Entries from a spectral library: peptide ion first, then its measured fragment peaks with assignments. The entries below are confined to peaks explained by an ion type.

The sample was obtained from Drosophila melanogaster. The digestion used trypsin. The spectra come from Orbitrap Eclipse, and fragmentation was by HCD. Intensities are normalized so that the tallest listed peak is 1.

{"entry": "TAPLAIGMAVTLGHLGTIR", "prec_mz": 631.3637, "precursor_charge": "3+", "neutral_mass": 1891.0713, "peakList": {"157.1335": [0.16, "internal LA-CO"],"173.0919": [0.14, "b2+"],"175.1189": [0.18, "y1+"],"183.1491": [0.84, "internal PL-CO"],"185.1283": [0.12, "internal LA"],"187.1441": [0.35, "internal TL-CO"],"201.1234": [0.15, "internal VT"],"211.1441": [0.66, "internal PL"],"215.1390": [0.29, "internal TL"],"242.1498": [0.17, "a3+"],"260.1069": [0.19, "internal GMA"],"282.1819": [0.74, "internal APL"],"446.2724": [0.27, "y4+"],"559.3560": [0.22, "y5+"],"569.3414": [0.16, "y11++"],"574.0035": [0.24, "y17+++"],"634.8602": [0.12, "y12++"],"654.3644": [0.15, "y13-H2O++"],"663.3719": [0.68, "y13++"],"696.4145": [0.22, "y6+"],"719.9140": [0.28, "y14++"],"753.4360": [0.93, "y7+"],"755.4322": [0.57, "y15++"],"811.9747": [0.13, "y16++"],"866.5200": [0.47, "y8+"],"967.5673": [1.00, "y9+"],"1066.6355": [0.42, "y10+"],"1137.6755": [0.37, "y11+"],"1325.7358": [0.27, "y13+"]}}
Match confidence: 0.99